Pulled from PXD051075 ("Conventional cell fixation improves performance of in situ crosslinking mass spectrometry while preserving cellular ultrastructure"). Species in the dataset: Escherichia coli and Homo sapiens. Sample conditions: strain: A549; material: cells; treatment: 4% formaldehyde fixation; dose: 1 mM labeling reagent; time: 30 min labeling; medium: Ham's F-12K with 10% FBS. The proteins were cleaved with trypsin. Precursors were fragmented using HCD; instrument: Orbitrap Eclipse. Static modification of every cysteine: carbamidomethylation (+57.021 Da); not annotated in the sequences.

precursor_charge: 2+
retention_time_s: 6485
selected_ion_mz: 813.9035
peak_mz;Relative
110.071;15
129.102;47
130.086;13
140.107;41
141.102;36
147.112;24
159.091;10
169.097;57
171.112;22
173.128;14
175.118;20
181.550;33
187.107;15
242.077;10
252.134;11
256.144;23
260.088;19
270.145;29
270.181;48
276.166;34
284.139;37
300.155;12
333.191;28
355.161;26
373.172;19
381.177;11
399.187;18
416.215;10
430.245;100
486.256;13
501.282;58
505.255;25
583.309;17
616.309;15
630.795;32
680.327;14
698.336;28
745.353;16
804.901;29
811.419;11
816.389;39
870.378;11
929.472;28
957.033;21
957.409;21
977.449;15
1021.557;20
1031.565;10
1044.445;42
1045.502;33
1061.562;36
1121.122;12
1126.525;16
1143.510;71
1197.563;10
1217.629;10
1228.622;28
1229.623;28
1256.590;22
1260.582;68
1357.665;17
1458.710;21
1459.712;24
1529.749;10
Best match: PATEK(+56.03)DLAEDAPWK
Conf.: strong, 90%
PTMs: propionylation on K5
Monoisotopic mass: 1625.7937 Da
Explained intensity: 53%
Bond coverage: 13 of 13
Protein match: Filamin-A (FLNA, P21333)
Location: 29-42
Order taken from the database: none
Fragment annotation: y1 = 147.11, y2 = 333.19, y3 = 430.25, y4 = 501.28, y5 = 616.31, y6 = 745.35, y7 = 816.39, y8 = 929.47, y10 = 1228.62, y11 = 1357.67, y12 = 1458.71, y13 = 1529.75, b2 = 169.10, b3 = 270.15, b4 = 399.19, b5 = 583.31, b6 = 698.34, b7 = 811.42, b10 = 1126.53, b11 = 1197.56, y1-H2O = 129.10, y1-NH3 = 130.09, b3-H2O = 252.13, b4-H2O = 381.18, b6-H2O = 680.33, a2 = 141.10, p-H2O++ = 804.90, int. PW-CO = 256.14, int. PW = 284.14, int. K(+56.03)D = 300.16, int. ATEK(+56.03) = 486.26, immonium W = 159.09, y10 isotope = 1229.62, y12 isotope = 1459.71